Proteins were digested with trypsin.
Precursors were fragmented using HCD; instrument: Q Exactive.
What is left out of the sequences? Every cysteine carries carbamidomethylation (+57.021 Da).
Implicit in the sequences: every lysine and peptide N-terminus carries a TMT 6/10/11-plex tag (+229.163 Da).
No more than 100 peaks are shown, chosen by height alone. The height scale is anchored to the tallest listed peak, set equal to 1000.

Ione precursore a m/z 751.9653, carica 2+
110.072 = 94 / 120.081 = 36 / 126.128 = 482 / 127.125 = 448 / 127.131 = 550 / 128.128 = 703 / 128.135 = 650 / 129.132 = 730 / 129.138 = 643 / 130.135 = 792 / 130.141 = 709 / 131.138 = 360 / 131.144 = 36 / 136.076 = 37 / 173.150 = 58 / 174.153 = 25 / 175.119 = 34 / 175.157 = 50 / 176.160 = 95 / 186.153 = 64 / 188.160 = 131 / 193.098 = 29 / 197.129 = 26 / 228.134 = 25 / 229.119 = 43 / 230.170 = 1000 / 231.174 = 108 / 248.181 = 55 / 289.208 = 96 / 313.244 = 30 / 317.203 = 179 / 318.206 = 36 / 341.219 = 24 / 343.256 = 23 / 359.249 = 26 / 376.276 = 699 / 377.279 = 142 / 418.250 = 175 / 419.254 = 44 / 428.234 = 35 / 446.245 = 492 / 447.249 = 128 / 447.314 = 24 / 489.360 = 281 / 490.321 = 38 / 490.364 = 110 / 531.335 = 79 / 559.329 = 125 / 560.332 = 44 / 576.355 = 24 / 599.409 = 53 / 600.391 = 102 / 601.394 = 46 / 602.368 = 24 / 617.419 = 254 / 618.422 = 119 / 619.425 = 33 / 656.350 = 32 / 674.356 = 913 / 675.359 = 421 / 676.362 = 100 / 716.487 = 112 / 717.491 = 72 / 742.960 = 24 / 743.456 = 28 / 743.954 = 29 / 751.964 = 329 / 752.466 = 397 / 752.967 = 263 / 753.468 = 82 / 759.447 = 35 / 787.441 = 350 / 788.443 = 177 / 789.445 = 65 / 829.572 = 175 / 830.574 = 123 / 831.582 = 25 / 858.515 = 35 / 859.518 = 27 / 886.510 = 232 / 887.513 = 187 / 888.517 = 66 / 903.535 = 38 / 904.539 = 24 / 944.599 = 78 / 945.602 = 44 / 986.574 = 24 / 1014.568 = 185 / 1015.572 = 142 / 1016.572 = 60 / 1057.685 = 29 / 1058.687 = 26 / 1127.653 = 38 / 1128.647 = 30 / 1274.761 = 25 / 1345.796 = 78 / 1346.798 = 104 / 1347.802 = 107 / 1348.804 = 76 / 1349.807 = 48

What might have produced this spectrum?
SEIDLVQIK - 99%

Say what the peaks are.
126.128 -> tag reporter, 127.125 -> tag reporter, 127.131 -> tag reporter, 128.128 -> tag reporter, 128.135 -> tag reporter, 129.132 -> tag reporter, 129.138 -> tag reporter, 130.135 -> tag reporter, 130.141 -> tag reporter, 131.138 -> tag reporter, 131.144 -> tag reporter, 228.134 -> internal VQ, 229.119 -> internal ID, 230.170 -> intact tag, 231.174 -> intact tag 13C, 289.208 -> a(1), 317.203 -> b(1), 318.206 -> b(1) 13C, 341.219 -> internal LVQ, 359.249 -> y(1)-NH3, 376.276 -> y(1), 377.279 -> y(1) 13C, 418.250 -> a(2), 419.254 -> a(2) 13C, 428.234 -> b(2)-H2O, 446.245 -> b(2), 447.249 -> b(2) 13C, 489.360 -> y(2), 490.364 -> y(2) 13C, 531.335 -> a(3), 559.329 -> b(3), 560.332 -> b(3) 13C, 599.409 -> y(3)-H2O, 600.391 -> y(3)-NH3, 601.394 -> y(3)-NH3 13C, 617.419 -> y(3), 618.422 -> y(3) 13C, 619.425 -> y(3) 13C2, 656.350 -> b(4)-H2O, 674.356 -> b(4), 675.359 -> b(4) 13C, 676.362 -> b(4) 13C2, 716.487 -> y(4), 717.491 -> y(4) 13C, 742.960 -> p-H2O(2+), 743.456 -> p-NH3(2+), 743.954 -> p-NH3(2+) 13C, 751.964 -> p(2+), 752.466 -> p(2+) 13C, 752.967 -> p(2+) 13C2, 753.468 -> p(2+) 13C3, 759.447 -> a(5), 787.441 -> b(5), 788.443 -> b(5) 13C, 789.445 -> b(5) 13C2, 829.572 -> y(5), 830.574 -> y(5) 13C, 831.582 -> y(5) 13C2, 858.515 -> a(6), 859.518 -> a(6) 13C, 886.510 -> b(6), 887.513 -> b(6) 13C, 888.517 -> b(6) 13C2, 944.599 -> y(6), 945.602 -> y(6) 13C, 986.574 -> a(7), 1014.568 -> b(7), 1015.572 -> b(7) 13C, 1016.572 -> b(7) 13C2, 1057.685 -> y(7), 1058.687 -> y(7) 13C, 1127.653 -> b(8), 1128.647 -> b(8) 13C

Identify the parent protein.
Annexin A7 (Anxa7, Q07076), residues 422 to 430.

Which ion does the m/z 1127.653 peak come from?
That peak, m/z 1127.653, is b(8): the first 8 residues (SEIDLVQI), charge 1+.

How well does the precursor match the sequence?
Calculated m/z: 751.9633; error: +2.6 ppm.